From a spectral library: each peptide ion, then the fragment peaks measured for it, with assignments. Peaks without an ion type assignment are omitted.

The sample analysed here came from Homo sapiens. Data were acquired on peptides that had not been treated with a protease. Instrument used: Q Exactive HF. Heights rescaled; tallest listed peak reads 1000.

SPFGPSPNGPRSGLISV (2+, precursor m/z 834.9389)
120.081 (rel. 505) [imm. F] 157.098 (rel. 311) [a2] 185.092 (rel. 377) [b2] 201.123 (rel. 93) [internal-IS] 205.119 (rel. 225) [y2] 212.102 (rel. 49) [internal-PN]
242.113 (rel. 65) [internal-GPS] 302.151 (rel. 62) [internal-PFG] 314.151 (rel. 267) [b3-H2O] 332.161 (rel. 152) [b3] 361.188 (rel. 85) [a4] 389.181 (rel. 197) [b4]
885.517 (rel. 165) [y9] 1094.541 (rel. 74) [b11] 1096.614 (rel. 653) [y11] 1183.647 (rel. 162) [y12] 1280.698 (rel. 540) [y13] 1337.721 (rel. 1000) [y14]
1351.678 (rel. 107) [b14] 1484.784 (rel. 319) [y15]
Probability: 0.99

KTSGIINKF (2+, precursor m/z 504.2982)
84.082 (rel. 1000) [imm. K-NH3] 86.097 (rel. 304) [imm. L/I] 101.108 (rel. 66) [a1] 120.081 (rel. 145) [imm. F] 166.087 (rel. 110) [y1] 230.151 (rel. 69) [b2]
258.145 (rel. 80) [internal-SGI] 294.182 (rel. 102) [y2] 408.225 (rel. 99) [y3] 459.293 (rel. 87) [a5] 487.285 (rel. 159) [b5] 572.377 (rel. 57) [a6]
600.374 (rel. 104) [b6] 714.418 (rel. 72) [b7] 778.448 (rel. 78) [y7] 862.473 (rel. 79) [y8-NH3] 879.492 (rel. 78) [y8]
Probability: 0.99